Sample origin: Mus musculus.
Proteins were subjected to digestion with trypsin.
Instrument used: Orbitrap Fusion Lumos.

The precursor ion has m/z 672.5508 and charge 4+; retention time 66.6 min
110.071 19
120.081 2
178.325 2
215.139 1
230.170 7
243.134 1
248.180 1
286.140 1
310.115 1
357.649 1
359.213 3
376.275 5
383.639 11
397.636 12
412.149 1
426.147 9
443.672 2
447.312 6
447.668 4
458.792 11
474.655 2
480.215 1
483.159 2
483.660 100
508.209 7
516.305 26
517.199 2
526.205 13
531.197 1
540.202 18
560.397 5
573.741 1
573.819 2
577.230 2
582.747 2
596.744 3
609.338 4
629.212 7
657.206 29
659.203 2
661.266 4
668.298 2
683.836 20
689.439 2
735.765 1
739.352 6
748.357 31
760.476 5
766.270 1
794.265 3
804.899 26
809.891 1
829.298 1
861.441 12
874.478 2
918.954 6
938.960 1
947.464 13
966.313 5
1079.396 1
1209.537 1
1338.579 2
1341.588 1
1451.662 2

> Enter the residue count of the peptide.
19 residues.

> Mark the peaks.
{"376.275": "y1 +K[+229.1629]", "447.312": "y2 +A", "560.397": "y3 +L", "689.439": "y4 +E", "760.476": "y5 +A", "458.792": "y6^2 +R", "516.305": "y7^2 +D", "573.819": "y8^2 +D", "609.338": "y9^2 +A", "683.836": "y10^2 +C[+45.9877]", "748.357": "y11^2 +E", "804.899": "y12^2 +L", "861.441": "y13^2 +L", "918.954": "y14^2 +D", "947.464": "y15^2 +G", "359.213": "b1 +[+229.1629]-E", "508.209": "b2 +C[+45.9877]", "657.206": "b3 +C[+45.9877]", "794.265": "b4 +H", "397.636": "b4^2", "426.147": "b5^2 +G", "966.313": "b6 +D", "483.660": "b6^2", "1079.396": "b7 +L", "540.202": "b7^2", "596.744": "b8^2 +L", "661.266": "b9^2 +E", "735.765": "b10^2 +C[+45.9877]", "739.352": "y11-H2O^2", "938.960": "y15-NH3^2", "474.655": "b6-H2O^2", "531.197": "b7-H2O^2", "480.215": "a2", "629.212": "a3", "766.270": "a4", "668.298": "p-NH3^4", "215.139": "internal-LE-CO", "243.134": "internal-LE", "286.140": "internal-GDL", "310.115": "internal-HGD", "110.071": "imm. H", "230.170": "intact tag"}

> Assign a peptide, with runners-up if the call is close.
[+229.1629]-EC[+45.9877]C[+45.9877]HGDLLEC[+45.9877]ADDRAELAK[+229.1629]
Posterior probability: 0.99

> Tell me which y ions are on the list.
y1, y2, y3, y4, y5, y6, y7, y8, y9, y10, y11, y12, y13, y14 and y15.

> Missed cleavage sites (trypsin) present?
Missed cleavages: 1; C-terminal to R14.

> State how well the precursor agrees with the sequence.
The theoretical value, m/z 672.5512, yields a relative error of -0.6 ppm.

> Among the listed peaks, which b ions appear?
b1, b2, b3, b4, b5, b6, b7, b8, b9 and b10.